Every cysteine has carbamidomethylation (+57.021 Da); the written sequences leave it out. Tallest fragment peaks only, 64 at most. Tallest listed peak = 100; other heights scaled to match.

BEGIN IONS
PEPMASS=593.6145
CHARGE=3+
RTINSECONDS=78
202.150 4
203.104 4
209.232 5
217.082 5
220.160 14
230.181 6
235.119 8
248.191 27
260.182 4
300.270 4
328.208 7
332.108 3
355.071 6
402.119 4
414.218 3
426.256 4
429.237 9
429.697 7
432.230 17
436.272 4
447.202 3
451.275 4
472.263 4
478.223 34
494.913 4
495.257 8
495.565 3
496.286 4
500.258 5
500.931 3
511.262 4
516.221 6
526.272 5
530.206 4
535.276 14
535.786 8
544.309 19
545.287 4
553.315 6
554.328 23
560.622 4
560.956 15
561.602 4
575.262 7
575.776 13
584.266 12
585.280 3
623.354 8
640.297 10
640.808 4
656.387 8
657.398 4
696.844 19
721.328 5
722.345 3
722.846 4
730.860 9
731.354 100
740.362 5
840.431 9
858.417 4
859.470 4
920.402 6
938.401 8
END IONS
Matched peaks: [(472.263, "y3"), (511.262, "y7^2+"), (575.776, "y8^2+"), (640.297, "y9^2+"), (696.844, "y10^2+"), (220.160, "b2"), (584.266, "y4-17"), (731.354, "y11-98^2+"), (202.150, "b2-18"), (560.956, "prec-98^3+")]
Suggested sequence: SK(+4)S(ph)IEER(+6)EEEYQR(+6) (prob. 90%); alternatively S(ph)K(+4)SIEER(+6)EEEYQR(+6) (prob. 10%)
Modified residues: a SILAC label on K2, phosphorylation on S3, a heavy SILAC label on R7 and a heavy SILAC label on R13
Calculated mass: 1777.8224 Da
Share of listed intensity explained: 34%
Backbone bonds with an ion: 6 of 12

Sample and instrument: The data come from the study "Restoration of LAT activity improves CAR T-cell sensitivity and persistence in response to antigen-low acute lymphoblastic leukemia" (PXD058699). Species sampled: Homo sapiens. Enzyme used for proteolysis: trypsin. Precursors were fragmented using HCD; instrument: Q Exactive HF-X.